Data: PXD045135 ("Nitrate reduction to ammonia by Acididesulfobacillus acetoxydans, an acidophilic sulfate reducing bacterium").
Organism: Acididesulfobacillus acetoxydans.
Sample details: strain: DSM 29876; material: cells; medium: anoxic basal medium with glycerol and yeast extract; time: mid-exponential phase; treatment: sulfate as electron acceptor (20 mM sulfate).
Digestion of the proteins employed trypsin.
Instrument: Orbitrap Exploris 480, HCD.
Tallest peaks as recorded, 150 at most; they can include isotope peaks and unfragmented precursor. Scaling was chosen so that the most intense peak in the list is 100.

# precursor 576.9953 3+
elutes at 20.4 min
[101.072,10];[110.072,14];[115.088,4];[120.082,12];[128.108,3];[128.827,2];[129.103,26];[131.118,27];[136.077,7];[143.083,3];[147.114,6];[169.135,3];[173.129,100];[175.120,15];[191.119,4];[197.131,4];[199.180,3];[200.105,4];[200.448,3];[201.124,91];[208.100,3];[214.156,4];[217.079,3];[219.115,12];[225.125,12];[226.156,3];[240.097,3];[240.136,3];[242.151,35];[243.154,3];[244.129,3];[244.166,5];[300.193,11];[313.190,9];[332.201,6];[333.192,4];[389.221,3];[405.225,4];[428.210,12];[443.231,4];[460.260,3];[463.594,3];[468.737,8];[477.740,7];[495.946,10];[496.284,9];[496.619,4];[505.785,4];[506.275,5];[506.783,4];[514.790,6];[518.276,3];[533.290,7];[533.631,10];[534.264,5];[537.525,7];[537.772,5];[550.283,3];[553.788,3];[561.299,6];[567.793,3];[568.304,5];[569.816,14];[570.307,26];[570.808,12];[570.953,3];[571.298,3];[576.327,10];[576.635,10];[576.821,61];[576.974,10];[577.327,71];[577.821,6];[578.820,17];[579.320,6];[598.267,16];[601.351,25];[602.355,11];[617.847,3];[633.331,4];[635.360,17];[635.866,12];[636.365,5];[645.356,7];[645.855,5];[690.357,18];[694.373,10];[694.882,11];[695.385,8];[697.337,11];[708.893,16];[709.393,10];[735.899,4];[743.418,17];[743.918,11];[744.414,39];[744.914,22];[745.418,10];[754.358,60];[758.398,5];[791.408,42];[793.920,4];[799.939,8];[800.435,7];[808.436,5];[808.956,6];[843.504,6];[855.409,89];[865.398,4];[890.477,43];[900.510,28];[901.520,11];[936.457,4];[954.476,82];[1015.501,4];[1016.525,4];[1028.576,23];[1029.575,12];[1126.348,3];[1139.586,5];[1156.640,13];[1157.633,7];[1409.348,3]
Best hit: LQAFIQQGGGKPVMVR, probability 0.99
PTMs: none | Chemical formula: C77H129N23O20S | Monoisotopic mass: 1727.9505 Da | Mass error: +7.8 ppm | Precursor neutral mass: 1727.964 Da
Fragment matches:
y1 +R	175.120
y3 +MV	405.225
y5 +PV	601.351
y8 +GGK	843.504
y9 +G	900.510
y10 +Q	1028.576
y10++	514.790
y11 +Q	1156.640
y11++	578.820
y12++ +I	635.360
y13++ +F	708.893
y14++ +A	744.414
y15++ +Q	808.436
b2 +LQ	242.151
b3 +A	313.190
b4 +F	460.260
y10-NH3++	506.275
y11-NH3	1139.586
y11-NH3++	570.307
y14-NH3++	735.899
y15-NH3++	799.939
b2-NH3	225.125
b4-NH3	443.231
a2	214.156
internal-AFI	332.201
internal-FIQ	389.221
Imm-Q	101.072
Imm-F	120.082
b2 isotope	243.154
y11-NH3++ isotope	570.808
y11++ isotope	579.320
y5 isotope	602.355
y12++ isotope	635.866
y12++ 2nd isotope	636.365
y13++ isotope	709.393
y14++ isotope	744.914
y14++ 2nd isotope	745.418
y15-NH3++ isotope	800.435
y9 isotope	901.520
y10 isotope	1029.575
y11 isotope	1157.633
Apparently also in the isolation window: TVVTGVEM[Oxidation]FR [z=2] - b2 201.124, b3 300.193, y4 598.267, y5 697.337, y6 754.358, y7 855.409, y8 954.476